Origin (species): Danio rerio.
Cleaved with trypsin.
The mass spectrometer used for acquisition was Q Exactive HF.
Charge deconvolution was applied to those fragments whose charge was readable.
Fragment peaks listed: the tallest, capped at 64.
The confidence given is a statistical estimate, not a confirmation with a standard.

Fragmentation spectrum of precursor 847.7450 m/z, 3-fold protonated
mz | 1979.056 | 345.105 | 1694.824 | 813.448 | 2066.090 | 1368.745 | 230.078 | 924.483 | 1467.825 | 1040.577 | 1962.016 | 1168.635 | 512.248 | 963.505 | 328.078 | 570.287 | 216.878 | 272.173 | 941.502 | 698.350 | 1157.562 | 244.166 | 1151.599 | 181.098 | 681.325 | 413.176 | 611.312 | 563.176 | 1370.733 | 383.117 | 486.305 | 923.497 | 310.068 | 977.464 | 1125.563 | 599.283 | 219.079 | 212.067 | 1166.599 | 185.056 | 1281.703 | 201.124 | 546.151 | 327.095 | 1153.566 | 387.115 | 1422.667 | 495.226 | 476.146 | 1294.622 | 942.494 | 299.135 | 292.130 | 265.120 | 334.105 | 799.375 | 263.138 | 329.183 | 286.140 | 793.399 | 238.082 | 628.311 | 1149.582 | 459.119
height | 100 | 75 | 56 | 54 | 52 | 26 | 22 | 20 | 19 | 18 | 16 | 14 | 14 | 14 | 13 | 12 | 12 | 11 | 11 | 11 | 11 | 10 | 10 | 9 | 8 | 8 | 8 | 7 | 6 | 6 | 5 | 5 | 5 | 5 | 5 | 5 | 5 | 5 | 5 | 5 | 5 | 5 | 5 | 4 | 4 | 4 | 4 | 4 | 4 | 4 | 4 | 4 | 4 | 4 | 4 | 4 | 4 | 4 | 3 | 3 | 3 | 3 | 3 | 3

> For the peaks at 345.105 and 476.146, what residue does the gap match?
The separation is 131.041, consistent with methionine (M) at residue mass 131.040.

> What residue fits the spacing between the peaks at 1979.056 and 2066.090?
The interval measures 87.034 and matches serine (S), residue mass 87.032.

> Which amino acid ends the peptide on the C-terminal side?
Lysine, symbol K.

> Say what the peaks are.
244.166 y(2) +PK
486.305 y(4) +NK
813.448 y(7) +PTE
941.502 y(8) +Q
1040.577 y(9) +V
1168.635 y(10) +Q
1368.745 y(12) +SI
1467.825 y(13) +V
1979.056 y(18)
2066.090 y(19) +S
230.078 b(2) +DN
345.105 b(3) +D
476.146 b(4) +M
563.176 b(5) +S
923.497 y(8)-H2O
924.483 y(8)-NH3
1151.599 y(10)-NH3
1962.016 y(18)-NH3
212.067 b(2)-H2O
327.095 b(3)-H2O
328.078 b(3)-NH3
459.119 b(4)-NH3
546.151 b(5)-NH3
201.124 internal SI
219.079 internal MS
299.135 internal PSN
329.183 internal SIQ
334.105 internal DMS
413.176 internal PSNN
512.248 internal PSNNV
570.287 internal PTENK
611.312 internal PSNNVV

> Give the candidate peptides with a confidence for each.
  DNDMSPSNNVVSIQVQPTENKPK | very high, 99%

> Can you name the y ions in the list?
y2, y4, y7, y8, y9, y10, y12, y13, y18 and y19.

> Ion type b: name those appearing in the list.
b2, b3, b4 and b5.